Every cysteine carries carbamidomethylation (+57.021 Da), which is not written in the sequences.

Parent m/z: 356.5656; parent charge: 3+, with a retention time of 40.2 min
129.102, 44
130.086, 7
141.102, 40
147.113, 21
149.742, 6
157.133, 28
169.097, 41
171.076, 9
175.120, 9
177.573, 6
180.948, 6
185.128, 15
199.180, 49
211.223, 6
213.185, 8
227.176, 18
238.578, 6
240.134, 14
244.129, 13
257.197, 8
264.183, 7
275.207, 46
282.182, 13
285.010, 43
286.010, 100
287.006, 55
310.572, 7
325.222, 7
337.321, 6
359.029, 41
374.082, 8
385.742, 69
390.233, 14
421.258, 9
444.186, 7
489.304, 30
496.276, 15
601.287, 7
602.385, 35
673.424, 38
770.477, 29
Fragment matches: y1+ +K (147.113) | y2+ +K (275.207) | y3+ +D (390.233) | y4+ +V (489.304) | y5+ +L (602.385) | y6+ +A (673.424) | y7+ +P (770.477) | y7++ (385.742) | y8++ +A (421.258) | b2+ +II (227.176) | y1-H2O+ (129.102) | y1-NH3+ (130.086) | y2-H2O+ (257.197) | a2+ (199.180) | APA internal (240.134) | IAP internal (282.182) | PALVD internal (496.276)
Top candidate: IIAPALVDKK (0.99)
Modifications: none | Molecular formula: C50H90N12O13 | Monoisotopic mass: 1066.6750 Da | Mass error: -0.1 ppm | Share of listed intensity explained: 49% | Bond coverage: 8 of 9 | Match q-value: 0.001 | Source protein: Enolase (O02654) | Residues: 72-81 | Residues the ladder does not order: none

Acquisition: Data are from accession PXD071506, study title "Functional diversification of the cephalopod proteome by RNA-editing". The study's record names Homo sapiens and Doryteuthis pealeii. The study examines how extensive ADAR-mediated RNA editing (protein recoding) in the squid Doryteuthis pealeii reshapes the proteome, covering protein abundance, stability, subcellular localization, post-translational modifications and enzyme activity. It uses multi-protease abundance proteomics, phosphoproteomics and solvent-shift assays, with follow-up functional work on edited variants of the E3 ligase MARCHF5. The enzyme used for digestion was trypsin. Fragmentation by HCD; spectra measured on Orbitrap Exploris 480.